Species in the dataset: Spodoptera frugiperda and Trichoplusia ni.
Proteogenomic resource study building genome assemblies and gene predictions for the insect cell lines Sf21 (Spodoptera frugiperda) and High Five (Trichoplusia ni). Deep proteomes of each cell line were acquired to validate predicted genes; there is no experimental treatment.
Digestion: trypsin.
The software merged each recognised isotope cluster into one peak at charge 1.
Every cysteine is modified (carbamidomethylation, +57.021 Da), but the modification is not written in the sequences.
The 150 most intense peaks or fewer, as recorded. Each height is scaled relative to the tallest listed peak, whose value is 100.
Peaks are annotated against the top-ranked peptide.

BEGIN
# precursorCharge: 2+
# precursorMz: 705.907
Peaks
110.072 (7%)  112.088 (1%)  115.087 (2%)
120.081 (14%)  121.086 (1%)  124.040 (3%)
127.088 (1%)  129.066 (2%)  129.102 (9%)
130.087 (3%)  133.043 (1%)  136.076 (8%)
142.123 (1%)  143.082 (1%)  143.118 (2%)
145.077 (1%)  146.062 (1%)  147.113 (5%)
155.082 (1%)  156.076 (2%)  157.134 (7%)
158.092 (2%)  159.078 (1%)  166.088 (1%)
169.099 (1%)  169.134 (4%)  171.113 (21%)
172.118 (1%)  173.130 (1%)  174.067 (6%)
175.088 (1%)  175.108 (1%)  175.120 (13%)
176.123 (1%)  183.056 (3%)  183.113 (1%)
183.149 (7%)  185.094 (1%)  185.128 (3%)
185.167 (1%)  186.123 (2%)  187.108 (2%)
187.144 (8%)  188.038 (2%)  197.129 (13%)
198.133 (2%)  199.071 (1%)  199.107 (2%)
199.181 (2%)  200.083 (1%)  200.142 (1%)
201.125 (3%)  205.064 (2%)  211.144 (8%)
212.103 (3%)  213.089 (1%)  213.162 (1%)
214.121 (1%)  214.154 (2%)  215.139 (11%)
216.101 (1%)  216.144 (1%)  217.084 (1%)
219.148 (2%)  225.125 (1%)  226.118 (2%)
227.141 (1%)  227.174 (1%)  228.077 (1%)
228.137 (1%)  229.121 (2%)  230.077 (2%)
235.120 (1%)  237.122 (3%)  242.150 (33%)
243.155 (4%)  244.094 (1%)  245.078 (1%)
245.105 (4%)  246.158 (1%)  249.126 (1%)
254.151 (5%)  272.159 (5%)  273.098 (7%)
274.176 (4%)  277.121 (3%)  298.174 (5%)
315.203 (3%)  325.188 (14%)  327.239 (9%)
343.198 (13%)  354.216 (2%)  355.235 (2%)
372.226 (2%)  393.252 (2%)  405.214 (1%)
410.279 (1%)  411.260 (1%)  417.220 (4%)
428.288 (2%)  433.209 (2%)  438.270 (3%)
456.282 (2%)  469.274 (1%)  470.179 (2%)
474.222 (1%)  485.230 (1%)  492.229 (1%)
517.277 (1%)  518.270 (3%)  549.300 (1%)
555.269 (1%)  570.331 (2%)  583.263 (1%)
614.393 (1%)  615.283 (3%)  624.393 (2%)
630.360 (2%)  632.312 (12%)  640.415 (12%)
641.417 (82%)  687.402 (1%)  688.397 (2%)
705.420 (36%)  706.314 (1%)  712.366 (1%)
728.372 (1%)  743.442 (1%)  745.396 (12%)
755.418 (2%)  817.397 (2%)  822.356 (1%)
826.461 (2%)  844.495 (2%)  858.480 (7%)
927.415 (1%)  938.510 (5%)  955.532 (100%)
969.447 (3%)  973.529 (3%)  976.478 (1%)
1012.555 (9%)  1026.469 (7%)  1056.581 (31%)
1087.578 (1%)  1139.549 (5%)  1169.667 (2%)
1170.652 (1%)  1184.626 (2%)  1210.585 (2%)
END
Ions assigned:
| m/z | ion |
|---|---|
| 112.088 | immonium R-NH3 |
| 143.118 | a2 |
| 158.092 | y1-NH3 |
| 171.113 | b2 |
| 172.118 | b2 13C |
| 175.120 | y1 |
| 176.123 | y1 13C |
| 214.154 | a3 |
| 242.150 | b3 |
| 243.155 | b3 13C |
| 327.239 | a4 |
| 343.198 | internal GAIT |
| 355.235 | b4 |
| 417.220 | y3 |
| 428.288 | a5 |
| 438.270 | b5-H2O |
| 456.282 | b5 |
| 518.270 | y4 |
| 615.283 | y5-NH3 |
| 632.312 | y5 |
| 728.372 | y6-NH3 |
| 745.396 | y6 |
| 858.480 | y7 |
| 938.510 | y8-NH3 |
| 955.532 | y8 |
| 1056.581 | y9 |
| 1169.667 | y10 |
Sequences that fit:
1) LGAITPLINTNQR | 0.99
PTMs: none; Molecular formula: C61H107N19O19; Intensity explained: 39%; Neutral mass: 1409.799 Da; Residues the ladder does not order: L1-G2, N11-Q12